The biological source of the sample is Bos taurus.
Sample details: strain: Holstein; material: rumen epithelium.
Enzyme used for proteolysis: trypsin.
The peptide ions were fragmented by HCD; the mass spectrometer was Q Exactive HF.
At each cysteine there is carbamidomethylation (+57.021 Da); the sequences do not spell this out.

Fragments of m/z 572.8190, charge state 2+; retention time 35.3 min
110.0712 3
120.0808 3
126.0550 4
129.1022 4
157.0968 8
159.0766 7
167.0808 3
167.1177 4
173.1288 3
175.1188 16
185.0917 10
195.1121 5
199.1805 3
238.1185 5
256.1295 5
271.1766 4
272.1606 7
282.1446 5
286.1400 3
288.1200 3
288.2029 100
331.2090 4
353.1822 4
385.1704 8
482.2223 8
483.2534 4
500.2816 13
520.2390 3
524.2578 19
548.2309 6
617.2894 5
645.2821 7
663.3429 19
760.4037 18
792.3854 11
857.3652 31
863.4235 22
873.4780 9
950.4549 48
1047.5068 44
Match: SALISNLDVGR (prob. 0.90)
Molecular formula: C48H85N15O17
Theoretical neutral mass: 1143.6248 Da
Mass error: -1.2 ppm
Cleavages seen: 4 of 10
Neutral mass: 1143.623 Da
What each peak is: 159.08 b2+ | 175.12 y1+ | 272.16 b3+ | 331.21 y3+ | 873.48 y8+